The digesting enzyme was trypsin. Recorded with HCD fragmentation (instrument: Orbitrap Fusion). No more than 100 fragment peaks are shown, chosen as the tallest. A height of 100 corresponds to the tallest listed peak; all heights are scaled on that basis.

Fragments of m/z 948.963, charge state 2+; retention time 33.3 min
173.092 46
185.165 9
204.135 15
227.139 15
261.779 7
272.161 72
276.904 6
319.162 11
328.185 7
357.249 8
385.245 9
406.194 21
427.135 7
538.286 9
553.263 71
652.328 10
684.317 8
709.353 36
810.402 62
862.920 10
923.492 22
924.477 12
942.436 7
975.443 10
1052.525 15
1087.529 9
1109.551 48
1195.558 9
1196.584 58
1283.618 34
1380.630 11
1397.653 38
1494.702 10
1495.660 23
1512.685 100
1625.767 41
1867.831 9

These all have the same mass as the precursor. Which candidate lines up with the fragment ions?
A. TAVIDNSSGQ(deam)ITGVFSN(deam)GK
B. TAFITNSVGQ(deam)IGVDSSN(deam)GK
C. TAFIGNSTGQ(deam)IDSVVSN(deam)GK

A
Matched b and y ion counts: 20 for A, 5 for B and 6 for C.

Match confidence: 99%
Labelled peaks: b_2+ at 173.092; y_2+ at 204.135; b_3+ at 272.161; y_3+ at 319.162; int. VID at 328.185; a_4+ at 357.249; b_4+ at 385.245; y_4+ at 406.194; y_5+ at 553.263; y_6+ at 652.328; b_7-NH3+ at 684.317; y_7+ at 709.353; y_8+ at 810.402; y_17++ at 862.920; y_9+ at 923.492; y_10+ at 1052.525; b_11+ at 1087.529; y_11+ at 1109.551; y_12+ at 1196.584; y_13+ at 1283.618; y_14-NH3+ at 1380.630; y_14+ at 1397.653; y_15-NH3+ at 1495.660; y_15+ at 1512.685; y_16+ at 1625.767